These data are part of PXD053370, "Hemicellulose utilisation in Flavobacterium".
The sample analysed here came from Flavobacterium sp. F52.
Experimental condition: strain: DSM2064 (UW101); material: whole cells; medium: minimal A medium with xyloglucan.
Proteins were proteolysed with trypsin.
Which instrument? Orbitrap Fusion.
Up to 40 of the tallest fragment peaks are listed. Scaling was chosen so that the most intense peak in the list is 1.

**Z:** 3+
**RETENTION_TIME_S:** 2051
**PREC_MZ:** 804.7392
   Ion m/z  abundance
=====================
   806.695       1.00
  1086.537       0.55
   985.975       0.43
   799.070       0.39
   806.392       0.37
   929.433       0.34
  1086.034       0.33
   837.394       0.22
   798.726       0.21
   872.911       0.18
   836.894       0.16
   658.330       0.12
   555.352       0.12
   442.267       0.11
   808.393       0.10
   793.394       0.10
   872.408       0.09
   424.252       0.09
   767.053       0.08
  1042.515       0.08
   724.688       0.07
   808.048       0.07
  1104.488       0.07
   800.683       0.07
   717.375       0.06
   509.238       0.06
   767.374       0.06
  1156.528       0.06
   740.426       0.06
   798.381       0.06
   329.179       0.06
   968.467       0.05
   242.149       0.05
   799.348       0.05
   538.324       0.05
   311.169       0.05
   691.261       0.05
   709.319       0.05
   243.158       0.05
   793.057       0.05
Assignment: LQSILNAGGENYAIHNPSTWAR [0.90]
Modifications: none
Elemental formula: C106H162N32O33
Monoisotopic mass: 2411.1982 Da
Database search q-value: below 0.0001
Neutral mass: 2411.196 Da
Order not shown by the fragments: L1-Q2, G9-N11, Y12-I14, H15-N16, P17-R22
Fragment annotation: b2 at 242.149, b3-H2O at 311.169, b3 at 329.179, b4-H2O at 424.252, b4 at 442.267, b5-NH3 at 538.324, b5 at 555.352, y11++ at 658.330, y6 at 717.375, b7 at 740.426, precursor-H2O+++ at 798.726, precursor-NH3+++ at 799.070, y14++ at 808.393, y15++ at 836.894, y15++ iso1 at 837.394, y16++ at 872.408, y16++ iso1 at 872.911, y17++ at 929.433, y8 at 968.467, y18++ at 985.975, y19++ at 1042.515, y20++ at 1086.034, y20++ iso1 at 1086.537